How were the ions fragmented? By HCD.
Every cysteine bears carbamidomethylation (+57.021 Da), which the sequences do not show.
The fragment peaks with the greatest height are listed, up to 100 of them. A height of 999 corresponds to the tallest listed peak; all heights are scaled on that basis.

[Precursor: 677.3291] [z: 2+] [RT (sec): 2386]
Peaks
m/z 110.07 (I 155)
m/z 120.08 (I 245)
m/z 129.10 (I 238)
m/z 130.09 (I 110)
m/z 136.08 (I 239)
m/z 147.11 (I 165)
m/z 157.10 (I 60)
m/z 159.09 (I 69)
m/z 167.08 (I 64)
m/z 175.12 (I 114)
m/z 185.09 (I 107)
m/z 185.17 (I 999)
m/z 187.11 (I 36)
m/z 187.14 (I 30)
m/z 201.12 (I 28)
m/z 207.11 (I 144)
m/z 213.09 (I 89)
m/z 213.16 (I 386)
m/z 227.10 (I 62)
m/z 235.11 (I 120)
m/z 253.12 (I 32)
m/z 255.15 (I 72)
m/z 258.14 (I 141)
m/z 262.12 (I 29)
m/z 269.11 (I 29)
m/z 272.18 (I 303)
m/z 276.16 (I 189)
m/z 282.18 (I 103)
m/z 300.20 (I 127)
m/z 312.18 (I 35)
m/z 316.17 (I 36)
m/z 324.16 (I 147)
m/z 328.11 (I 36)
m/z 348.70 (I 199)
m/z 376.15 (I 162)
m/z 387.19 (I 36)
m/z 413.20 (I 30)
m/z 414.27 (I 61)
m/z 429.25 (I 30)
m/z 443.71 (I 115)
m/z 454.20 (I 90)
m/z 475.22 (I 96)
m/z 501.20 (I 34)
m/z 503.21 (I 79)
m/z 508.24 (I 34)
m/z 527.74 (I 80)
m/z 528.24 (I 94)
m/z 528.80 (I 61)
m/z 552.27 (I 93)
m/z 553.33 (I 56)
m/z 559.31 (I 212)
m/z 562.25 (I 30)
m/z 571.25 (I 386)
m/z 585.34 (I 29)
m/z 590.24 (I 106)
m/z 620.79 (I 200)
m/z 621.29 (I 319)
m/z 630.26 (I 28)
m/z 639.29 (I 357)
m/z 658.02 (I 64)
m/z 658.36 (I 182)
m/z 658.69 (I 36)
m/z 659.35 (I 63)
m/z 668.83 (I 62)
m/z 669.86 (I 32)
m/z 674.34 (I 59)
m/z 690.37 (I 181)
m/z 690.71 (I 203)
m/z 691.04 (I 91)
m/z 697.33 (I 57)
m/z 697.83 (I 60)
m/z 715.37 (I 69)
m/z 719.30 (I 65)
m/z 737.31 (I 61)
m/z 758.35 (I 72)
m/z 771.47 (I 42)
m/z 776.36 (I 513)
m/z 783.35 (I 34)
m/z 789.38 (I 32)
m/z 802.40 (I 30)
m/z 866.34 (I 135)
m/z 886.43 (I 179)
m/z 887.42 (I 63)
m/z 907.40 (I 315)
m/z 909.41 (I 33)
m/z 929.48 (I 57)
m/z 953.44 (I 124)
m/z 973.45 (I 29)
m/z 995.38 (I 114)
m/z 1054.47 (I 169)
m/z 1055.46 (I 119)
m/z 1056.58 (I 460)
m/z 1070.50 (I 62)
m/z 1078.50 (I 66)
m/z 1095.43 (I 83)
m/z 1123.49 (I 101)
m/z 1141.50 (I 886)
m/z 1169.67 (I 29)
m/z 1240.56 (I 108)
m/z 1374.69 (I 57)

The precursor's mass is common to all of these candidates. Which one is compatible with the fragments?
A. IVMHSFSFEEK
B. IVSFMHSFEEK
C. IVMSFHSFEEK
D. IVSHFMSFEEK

Option B, IVSFMHSFEEK. The b and y ions that match come to 12 for A, 18 for B, 13 for C and 15 for D.

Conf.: almost certain
Peak annotations: 147.11 = y1, 276.16 = y2, 552.27 = y4, 639.29 = y5, 776.36 = y6, 907.40 = y7, 454.20 = y7++, 1054.47 = y8, 527.74 = y8++, 1141.50 = y9, 571.25 = y9++, 1240.56 = y10, 620.79 = y10++, 213.16 = b2, 300.20 = b3, 715.37 = b6, 802.40 = b7, 1078.50 = b9, 129.10 = y1-H2O, 130.09 = y1-NH3, 258.14 = y2-H2O, 387.19 = y3-H2O, 621.29 = y5-H2O, 758.35 = y6-H2O, 1123.49 = y9-H2O, 562.25 = y9-H2O++, 282.18 = b3-H2O, 429.25 = b4-H2O, 185.17 = a2, 187.11 = int(VS), 207.11 = int(SF-CO), 235.11 = int(SF), 269.11 = int(MH), 503.21 = int(SFMH), 110.07 = imm(H), 120.08 = imm(F), 528.24 = y8++ iso1